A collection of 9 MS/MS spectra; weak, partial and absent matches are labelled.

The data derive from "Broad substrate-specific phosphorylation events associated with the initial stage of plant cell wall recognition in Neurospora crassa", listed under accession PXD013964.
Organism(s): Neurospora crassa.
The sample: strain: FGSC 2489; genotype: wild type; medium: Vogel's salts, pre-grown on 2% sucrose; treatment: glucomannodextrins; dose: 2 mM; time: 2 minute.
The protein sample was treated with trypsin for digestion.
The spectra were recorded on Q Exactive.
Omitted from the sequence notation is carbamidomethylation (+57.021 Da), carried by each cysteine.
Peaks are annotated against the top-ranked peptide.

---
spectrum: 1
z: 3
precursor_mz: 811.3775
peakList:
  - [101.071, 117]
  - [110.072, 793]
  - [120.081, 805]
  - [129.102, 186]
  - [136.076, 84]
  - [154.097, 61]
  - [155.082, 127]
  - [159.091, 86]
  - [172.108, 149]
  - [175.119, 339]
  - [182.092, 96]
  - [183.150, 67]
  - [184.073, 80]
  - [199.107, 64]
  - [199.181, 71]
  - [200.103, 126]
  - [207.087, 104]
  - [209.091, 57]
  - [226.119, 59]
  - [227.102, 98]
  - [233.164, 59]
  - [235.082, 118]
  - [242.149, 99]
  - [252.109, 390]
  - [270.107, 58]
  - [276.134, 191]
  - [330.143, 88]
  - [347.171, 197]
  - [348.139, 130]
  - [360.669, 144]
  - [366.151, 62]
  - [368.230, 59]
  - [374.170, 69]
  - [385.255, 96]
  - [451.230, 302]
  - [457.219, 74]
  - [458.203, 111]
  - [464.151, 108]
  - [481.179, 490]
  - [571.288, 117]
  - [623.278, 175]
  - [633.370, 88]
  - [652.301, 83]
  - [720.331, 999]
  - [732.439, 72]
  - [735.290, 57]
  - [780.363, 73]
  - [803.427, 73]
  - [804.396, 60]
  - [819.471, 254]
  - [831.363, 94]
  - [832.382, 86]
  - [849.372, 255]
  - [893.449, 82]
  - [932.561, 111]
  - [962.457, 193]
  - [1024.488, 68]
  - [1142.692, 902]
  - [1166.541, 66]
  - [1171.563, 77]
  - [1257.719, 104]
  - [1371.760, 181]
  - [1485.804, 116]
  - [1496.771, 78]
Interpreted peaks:
175.119 y1
451.230 y3
226.119 y3++
623.278 y5
720.331 y6
360.669 y6++
849.372 y7
962.457 y8
1166.541 y10
200.103 b2
347.171 b3
831.363 y7-H2O
182.092 b2-H2O
330.143 b3-NH3
457.219 b4-H2O
458.203 b4-NH3
571.288 b5-NH3
101.071 a1
172.108 a2
155.082 internal-PG
199.107 internal-EP-CO
209.091 internal-EP-H2O
227.102 internal-EP
242.149 internal-QL
270.107 internal-PGD
276.134 internal-FQ
120.081 immonium F
Candidate: QAFQLFDKDGDGFIEPGDFER selected as M+1 (fairly confident, 90%)
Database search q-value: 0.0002; Protein match: Mitochondrial aspartate-glutamate transporter AGC1 (NCU01241, Q1K816); Residues: 184-204; Species: Neurospora crassa; Precursor neutral mass: 2431.111 Da (M+1 peak)

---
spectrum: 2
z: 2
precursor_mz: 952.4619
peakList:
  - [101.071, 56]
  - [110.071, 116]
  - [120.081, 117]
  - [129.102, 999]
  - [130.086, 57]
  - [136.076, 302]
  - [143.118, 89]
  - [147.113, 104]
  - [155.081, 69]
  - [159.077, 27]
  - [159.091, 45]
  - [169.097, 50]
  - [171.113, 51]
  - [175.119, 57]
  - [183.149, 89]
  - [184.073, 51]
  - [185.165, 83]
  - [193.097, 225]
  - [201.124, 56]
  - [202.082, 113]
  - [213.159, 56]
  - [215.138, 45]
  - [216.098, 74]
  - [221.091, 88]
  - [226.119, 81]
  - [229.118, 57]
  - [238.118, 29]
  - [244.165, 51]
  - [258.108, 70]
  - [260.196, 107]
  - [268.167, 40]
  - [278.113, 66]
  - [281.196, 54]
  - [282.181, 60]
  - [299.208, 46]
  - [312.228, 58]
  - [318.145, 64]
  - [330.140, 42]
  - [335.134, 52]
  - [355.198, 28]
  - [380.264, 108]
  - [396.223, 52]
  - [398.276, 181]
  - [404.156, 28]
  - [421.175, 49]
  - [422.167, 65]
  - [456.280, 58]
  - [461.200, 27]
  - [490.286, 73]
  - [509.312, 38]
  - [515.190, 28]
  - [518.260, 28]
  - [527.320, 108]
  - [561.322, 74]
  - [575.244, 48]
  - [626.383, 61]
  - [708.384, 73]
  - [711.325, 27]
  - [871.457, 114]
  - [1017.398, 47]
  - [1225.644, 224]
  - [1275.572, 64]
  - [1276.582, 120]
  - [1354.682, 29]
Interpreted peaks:
147.113 y1
260.196 y2
490.286 y4
561.322 y5
708.384 y6
871.457 y7
1225.644 y11
1354.682 y12
221.091 b2
335.134 b3
422.167 b4
129.102 y1-H2O
130.086 y1-NH3
404.156 b4-H2O
193.097 a2
330.140 internal-NSQ
355.198 internal-PGTV
518.260 internal-PGTVY
101.071 immonium Q
120.081 immonium F
136.076 immonium Y
Candidate: GYNSQEPGTVYFASE[Methyl]LK (fairly confident, 90%)
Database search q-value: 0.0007; Protein match: asparagine synthase (glutamine-hydrolyzing) (NCU04303, Q1K728); Residues: 148-164; Species: Neurospora crassa; Precursor neutral mass: 1902.909 Da

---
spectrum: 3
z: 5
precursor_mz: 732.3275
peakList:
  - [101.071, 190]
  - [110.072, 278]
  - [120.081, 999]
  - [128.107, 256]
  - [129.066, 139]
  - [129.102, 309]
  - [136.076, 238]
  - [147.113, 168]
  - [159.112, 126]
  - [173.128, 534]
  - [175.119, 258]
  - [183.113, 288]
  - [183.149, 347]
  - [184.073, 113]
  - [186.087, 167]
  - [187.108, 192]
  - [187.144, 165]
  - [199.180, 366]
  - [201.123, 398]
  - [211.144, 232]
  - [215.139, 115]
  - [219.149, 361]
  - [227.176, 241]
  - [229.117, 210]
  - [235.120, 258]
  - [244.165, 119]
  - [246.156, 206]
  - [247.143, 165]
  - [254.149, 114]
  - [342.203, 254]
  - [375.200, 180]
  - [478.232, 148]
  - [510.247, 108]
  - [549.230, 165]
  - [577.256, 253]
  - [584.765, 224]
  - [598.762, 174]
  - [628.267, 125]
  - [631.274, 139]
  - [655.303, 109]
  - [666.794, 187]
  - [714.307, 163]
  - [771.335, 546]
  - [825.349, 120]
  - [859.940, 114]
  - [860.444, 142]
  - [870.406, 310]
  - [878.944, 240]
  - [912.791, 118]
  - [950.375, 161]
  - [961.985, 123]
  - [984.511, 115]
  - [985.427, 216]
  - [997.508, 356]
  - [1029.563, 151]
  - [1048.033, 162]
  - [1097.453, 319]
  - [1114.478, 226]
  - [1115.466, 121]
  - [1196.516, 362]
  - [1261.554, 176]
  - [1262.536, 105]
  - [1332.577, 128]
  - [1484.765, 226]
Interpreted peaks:
175.119 y1
246.156 y2
375.200 y3
577.256 y5
714.307 y6
771.335 y7
870.406 y8
985.427 y9
1114.478 y10
1261.554 y11
631.274 y11++
1332.577 y12
666.794 y12++
825.349 y15++
247.143 b2
628.267 b5
1097.453 b10
549.230 b10++
1196.516 b11
598.762 b11++
655.303 b12++
219.149 a2
129.066 internal-AG
186.087 internal-GQ
199.180 internal-LL-CO
201.123 internal-EV-CO
227.176 internal-LL
229.117 internal-EV
235.120 internal-HP
342.203 internal-EVL
101.071 immonium Q
110.072 immonium H
120.081 immonium F
Candidate: FVDEHPGGEEVLLDVAGQDSTEAFEDVGHSDEAR selected as M+1 (leaning, 75%); alternatively FVDEHPGGEEVLLDVAGQ[Deamidated]DSTEAFEDVGHSDEAR (doubtful, 25%)
A deamidated peptide is hard to tell from a heavier isotope of the unmodified one.
Protein match: Probable cytochrome b5 (B23L21.190, Q9P5L0); Residues: 33-66; Species: Neurospora crassa; Precursor neutral mass: 3656.601 Da (M+1 peak)

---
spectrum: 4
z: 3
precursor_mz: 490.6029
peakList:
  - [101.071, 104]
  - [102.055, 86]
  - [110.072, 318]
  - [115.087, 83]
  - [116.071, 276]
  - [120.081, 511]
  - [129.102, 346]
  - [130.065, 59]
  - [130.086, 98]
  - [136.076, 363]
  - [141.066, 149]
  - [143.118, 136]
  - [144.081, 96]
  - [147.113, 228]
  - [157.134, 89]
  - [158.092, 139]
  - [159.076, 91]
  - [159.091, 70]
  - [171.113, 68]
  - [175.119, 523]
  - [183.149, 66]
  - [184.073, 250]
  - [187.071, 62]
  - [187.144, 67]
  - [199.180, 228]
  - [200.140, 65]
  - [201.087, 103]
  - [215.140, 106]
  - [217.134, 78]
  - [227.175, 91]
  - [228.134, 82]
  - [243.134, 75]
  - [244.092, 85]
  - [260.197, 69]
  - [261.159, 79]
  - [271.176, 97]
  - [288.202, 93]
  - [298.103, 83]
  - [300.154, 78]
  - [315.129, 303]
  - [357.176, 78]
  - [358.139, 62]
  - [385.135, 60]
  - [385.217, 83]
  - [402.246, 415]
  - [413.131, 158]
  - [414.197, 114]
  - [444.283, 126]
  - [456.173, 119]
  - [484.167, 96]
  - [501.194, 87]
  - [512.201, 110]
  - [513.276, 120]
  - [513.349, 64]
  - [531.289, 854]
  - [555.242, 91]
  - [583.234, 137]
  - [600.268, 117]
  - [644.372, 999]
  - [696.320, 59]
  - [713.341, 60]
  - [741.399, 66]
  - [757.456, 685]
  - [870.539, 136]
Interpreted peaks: no assignments
Candidate: unassigned
Precursor neutral mass: 1468.787 Da

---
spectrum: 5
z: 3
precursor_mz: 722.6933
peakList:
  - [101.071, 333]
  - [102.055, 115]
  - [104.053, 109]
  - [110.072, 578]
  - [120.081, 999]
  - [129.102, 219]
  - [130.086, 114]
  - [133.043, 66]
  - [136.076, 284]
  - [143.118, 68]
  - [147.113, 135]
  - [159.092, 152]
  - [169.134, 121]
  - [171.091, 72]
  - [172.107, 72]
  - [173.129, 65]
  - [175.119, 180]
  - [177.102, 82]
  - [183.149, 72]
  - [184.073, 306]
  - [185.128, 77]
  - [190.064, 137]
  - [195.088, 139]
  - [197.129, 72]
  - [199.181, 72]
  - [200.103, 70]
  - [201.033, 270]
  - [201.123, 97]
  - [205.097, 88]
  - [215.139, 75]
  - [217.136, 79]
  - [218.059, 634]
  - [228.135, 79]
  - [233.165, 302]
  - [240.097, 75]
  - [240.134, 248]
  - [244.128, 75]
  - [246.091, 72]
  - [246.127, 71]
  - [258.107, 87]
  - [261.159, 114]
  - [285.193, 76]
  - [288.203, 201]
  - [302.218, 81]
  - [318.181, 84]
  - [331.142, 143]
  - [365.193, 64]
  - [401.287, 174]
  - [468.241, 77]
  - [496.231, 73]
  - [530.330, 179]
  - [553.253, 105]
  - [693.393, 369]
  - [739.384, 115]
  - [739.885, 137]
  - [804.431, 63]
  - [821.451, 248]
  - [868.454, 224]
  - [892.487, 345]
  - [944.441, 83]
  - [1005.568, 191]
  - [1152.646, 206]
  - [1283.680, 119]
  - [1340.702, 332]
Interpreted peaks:
175.119 y1
288.203 y2
530.330 y4
693.393 y5
821.451 y6
892.487 y7
1005.568 y8
1152.646 y9
1283.680 y10
1340.702 y11
739.384 y12++
218.059 b2
331.142 b3
804.431 y6-NH3
190.064 a2
172.107 internal-AQ-CO
185.128 internal-LA
195.088 internal-HG
200.103 internal-AQ
228.135 internal-GGI
233.165 internal-FL-CO
246.091 internal-MGG
261.159 internal-FL
365.193 internal-GGIH
101.071 immonium Q
104.053 immonium M
110.072 immonium H
120.081 immonium F
133.043 immonium C(cam)
136.076 immonium Y
739.885 y12++ M+1
Candidate: GCLMGGIHGMFLAQYE[Methyl]VLR (tentative, 50%); alternatively GCLMGGIHGMFLAQYEVLR[Methyl] (doubtful, 30%); alternatively something unlisted (doubtful, 20%)
These differ only in where the modification sits.
Precursor neutral mass: 2165.058 Da

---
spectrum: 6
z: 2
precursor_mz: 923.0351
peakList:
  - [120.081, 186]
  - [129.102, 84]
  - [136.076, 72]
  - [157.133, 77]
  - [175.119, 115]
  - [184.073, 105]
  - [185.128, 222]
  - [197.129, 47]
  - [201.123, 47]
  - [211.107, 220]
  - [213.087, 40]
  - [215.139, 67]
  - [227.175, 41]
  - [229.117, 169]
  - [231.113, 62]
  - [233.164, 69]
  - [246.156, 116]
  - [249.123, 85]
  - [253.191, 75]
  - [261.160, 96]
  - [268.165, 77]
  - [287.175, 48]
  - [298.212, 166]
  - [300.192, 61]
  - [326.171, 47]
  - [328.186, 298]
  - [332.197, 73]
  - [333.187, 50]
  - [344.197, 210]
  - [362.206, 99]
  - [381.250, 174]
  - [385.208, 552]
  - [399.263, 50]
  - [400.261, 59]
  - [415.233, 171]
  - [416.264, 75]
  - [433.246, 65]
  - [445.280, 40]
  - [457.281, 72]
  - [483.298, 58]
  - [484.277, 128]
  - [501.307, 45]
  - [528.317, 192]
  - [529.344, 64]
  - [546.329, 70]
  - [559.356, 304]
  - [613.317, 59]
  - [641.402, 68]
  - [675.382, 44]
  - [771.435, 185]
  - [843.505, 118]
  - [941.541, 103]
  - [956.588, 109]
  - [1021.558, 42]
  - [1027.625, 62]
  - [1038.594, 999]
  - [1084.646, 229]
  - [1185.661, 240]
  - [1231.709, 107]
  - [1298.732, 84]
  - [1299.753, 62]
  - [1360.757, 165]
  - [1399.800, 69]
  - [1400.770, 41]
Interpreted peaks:
175.119 y1
333.187 y3
559.356 y5
771.435 y7
941.541 y9
1038.594 y10
1185.661 y11
1399.800 y13
185.128 b2
298.212 b3
445.280 b4
546.329 b5
1021.558 y10-NH3
528.317 b5-H2O
641.402 b6-H2O
157.133 a2
268.165 internal-PGL
326.171 internal-LPD
332.197 internal-ALF
344.197 internal-LFT-H2O
362.206 internal-LFT
415.233 internal-LFPG
433.246 internal-ALFT
120.081 immonium F
Candidate: LALFTLFPGLPDLLTGR selected as M+1 (confident, 99%)
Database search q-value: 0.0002; Protein match: Glycosylphosphatidylinositol transamidase 2 (gpit-2, Q7SFC3); Residues: 23-39; Species: Neurospora crassa; Precursor neutral mass: 1844.056 Da (M+1 peak)

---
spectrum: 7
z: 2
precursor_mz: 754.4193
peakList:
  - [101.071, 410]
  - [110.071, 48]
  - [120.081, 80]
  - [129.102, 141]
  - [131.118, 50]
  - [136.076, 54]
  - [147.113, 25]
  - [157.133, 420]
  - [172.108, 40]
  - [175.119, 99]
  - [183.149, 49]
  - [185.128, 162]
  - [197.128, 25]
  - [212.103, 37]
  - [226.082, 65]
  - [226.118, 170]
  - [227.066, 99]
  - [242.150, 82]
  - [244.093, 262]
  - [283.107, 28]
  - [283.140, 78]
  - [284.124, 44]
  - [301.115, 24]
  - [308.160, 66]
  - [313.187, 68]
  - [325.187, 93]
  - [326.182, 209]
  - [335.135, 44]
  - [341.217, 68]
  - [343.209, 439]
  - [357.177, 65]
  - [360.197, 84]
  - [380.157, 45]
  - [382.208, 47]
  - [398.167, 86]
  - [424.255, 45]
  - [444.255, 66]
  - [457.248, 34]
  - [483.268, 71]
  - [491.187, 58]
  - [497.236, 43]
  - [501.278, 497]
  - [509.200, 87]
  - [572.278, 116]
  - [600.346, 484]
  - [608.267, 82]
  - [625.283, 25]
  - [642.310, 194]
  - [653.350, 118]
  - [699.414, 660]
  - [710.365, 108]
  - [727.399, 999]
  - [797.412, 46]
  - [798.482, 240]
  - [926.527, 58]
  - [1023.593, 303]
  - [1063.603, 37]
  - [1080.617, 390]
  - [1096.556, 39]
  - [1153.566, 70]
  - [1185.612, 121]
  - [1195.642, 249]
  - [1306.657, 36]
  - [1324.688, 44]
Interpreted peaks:
343.209 y3
444.255 y4
501.278 y5
600.346 y6
699.414 y7
798.482 y8
1023.593 y10
1080.617 y11
1195.642 y12
185.128 b2
313.187 b3
172.108 y1-NH3
326.182 y3-NH3
483.268 y5-H2O
653.350 y13-H2O++
157.133 a2
226.118 internal-PQ
242.150 internal-LQ
244.093 internal-QD
283.140 internal-GPQ
301.115 internal-QDG
325.187 internal-PQV
357.177 internal-LQD
382.208 internal-GPQV
398.167 internal-QDGP
424.255 internal-PQVV
101.071 immonium Q
Candidate: ALQDGPQVVVGTPGR[Methyl] (tentative, 50%); alternatively something unlisted (tentative, 50%)
Precursor neutral mass: 1506.824 Da

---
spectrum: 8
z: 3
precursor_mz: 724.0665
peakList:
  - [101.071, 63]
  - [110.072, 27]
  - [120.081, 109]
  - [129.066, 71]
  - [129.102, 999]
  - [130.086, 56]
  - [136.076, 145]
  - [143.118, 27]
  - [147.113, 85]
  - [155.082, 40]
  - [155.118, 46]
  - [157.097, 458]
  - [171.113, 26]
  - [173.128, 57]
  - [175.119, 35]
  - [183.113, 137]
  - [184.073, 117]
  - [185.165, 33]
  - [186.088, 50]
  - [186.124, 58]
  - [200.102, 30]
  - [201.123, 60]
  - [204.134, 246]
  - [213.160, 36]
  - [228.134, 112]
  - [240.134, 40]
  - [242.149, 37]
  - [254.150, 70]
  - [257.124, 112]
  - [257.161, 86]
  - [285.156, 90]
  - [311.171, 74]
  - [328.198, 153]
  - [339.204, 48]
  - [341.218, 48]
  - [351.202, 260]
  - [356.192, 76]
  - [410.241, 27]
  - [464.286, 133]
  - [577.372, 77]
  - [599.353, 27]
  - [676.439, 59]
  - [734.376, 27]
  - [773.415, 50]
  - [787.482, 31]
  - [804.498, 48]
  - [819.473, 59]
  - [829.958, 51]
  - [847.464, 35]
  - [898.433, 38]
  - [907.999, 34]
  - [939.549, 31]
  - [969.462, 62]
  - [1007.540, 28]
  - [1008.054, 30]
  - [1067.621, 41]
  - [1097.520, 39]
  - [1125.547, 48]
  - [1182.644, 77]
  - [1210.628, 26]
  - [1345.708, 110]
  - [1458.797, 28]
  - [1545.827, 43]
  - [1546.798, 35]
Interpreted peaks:
147.113 y1
204.134 y2
351.202 y3
464.286 y4
577.372 y5
676.439 y6
804.498 y7
1182.644 y10
1345.708 y11
1458.797 y12
1545.827 y13
773.415 y13++
829.958 y14++
907.999 y16++
1007.540 y19++
157.097 b2
228.134 b3
285.156 b4
356.192 b5
1125.547 b12
130.086 y1-NH3
186.124 y2-H2O
129.102 a2
257.161 a4
328.198 a5
129.066 internal-AG
143.118 internal-VA-CO
171.113 internal-VA
173.128 internal-LS-CO
183.113 internal-LS-H2O
185.165 internal-VL-CO
186.088 internal-GAG
200.102 internal-AGA
201.123 internal-LS
213.160 internal-VL
242.149 internal-QL
257.124 internal-AGAG
341.218 internal-LQV
101.071 immonium Q
120.081 immonium F
136.076 immonium Y
Candidate: GVAGAGVLSIYDQLQVLLFGK plus a sodium ion in place of a proton (+21.982 Da), site not determined (fairly confident, 90%)
Protein match: ADP,ATP carrier protein (aac, P02723); Residues: 286-306; Species: Neurospora crassa; Precursor neutral mass: 2169.178 Da

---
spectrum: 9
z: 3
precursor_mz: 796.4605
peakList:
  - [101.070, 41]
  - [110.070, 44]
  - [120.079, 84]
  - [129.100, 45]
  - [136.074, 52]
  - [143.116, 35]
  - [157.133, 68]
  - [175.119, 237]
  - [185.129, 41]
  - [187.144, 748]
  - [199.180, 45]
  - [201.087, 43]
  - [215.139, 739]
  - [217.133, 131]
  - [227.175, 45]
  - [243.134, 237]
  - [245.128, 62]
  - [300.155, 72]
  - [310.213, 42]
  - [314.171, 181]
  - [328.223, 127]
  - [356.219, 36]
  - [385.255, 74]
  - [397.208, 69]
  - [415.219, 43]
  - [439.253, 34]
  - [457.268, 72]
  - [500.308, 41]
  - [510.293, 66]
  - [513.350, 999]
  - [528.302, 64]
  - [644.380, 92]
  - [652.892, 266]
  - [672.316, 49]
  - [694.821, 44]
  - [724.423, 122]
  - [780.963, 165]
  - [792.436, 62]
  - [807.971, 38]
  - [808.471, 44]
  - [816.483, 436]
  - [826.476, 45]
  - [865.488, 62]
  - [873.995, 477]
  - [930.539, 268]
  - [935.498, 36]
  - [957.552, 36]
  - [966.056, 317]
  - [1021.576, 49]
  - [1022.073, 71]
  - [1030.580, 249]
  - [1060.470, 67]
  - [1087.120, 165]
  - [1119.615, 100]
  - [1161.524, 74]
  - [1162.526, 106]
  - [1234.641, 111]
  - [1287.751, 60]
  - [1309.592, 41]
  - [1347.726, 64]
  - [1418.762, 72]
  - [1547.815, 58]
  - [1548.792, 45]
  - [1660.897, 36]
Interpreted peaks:
175.119 y1
385.255 y3
513.350 y4
826.476 y7
652.892 y11++
724.423 y12++
780.963 y13++
816.483 y14++
873.995 y15++
930.539 y16++
966.056 y17++
1030.580 y18++
1087.120 y19++
215.139 b2
328.223 b3
457.268 b4
528.302 b5
808.471 y7-H2O
1287.751 y11-NH3
644.380 y11-NH3++
807.971 y14-NH3++
865.488 y15-NH3++
957.552 y17-NH3++
1021.576 y18-H2O++
1022.073 y18-NH3++
310.213 b3-H2O
439.253 b4-H2O
510.293 b5-H2O
187.144 a2
500.308 a5
157.133 internal-AI-CO
185.129 internal-AI
199.180 internal-LL-CO
201.087 internal-EA
227.175 internal-LL
243.134 internal-LE
300.155 internal-AID
314.171 internal-LEA
356.219 internal-LLE
Candidate: TLLEAIDAIE[Methyl]PPKRPTDKPLR (fairly confident, 90%)
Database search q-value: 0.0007; Protein match: Elongation factor 1-alpha (tef-1, Q01372); Residues: 226-246; Species: Neurospora crassa; Precursor neutral mass: 2386.360 Da